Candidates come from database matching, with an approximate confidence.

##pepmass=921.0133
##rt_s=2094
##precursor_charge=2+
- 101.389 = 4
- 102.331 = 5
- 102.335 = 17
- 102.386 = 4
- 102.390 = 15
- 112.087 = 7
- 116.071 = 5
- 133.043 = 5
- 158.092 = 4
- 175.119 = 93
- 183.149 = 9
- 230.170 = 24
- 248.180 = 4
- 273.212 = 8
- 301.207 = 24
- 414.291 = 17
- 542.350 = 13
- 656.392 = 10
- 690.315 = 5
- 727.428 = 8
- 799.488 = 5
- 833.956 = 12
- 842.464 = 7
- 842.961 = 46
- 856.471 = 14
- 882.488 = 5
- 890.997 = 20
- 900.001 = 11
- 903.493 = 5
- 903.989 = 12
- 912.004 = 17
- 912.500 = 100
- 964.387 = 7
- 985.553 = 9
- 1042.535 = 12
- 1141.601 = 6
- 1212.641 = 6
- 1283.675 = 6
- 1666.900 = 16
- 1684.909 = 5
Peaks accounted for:
  175.119 y1+
  799.488 y7+
  985.553 y9+
  301.207 b1+
  414.291 b2+
  542.350 b3+
  656.392 b4+
  727.428 b5+
  856.471 b6+
  1042.535 b8+
  1141.601 b9+
  1212.641 b10+
  1283.675 b11+
  1666.900 b14+
  833.956 b14++
  158.092 y1-NH3+
  273.212 a1+
  912.004 prec-H2O++
  912.500 prec-NH3++
  112.087 Imm-R-NH3
  230.170 tag ion
First choice: [TMT6plex]-ALQNAEGEVAALNRR
P(correct): 99%
Formula: C74[13C]4H134N25[15N]O25; Share of listed intensity explained: 68%; Cleavages seen: 11 of 14; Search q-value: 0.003; Source protein: Tropomyosin (A4URH3); Residues: 77-91; Precursor neutral mass: 1840.012 Da; Residues whose order the peaks leave open: G7-E8, L12-R14

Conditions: The sample derives from Eriocheir sinensis. Recorded for this sample: material: androgenic gland. Protease for the digest: trypsin. Instrument: Q Exactive HF, HCD.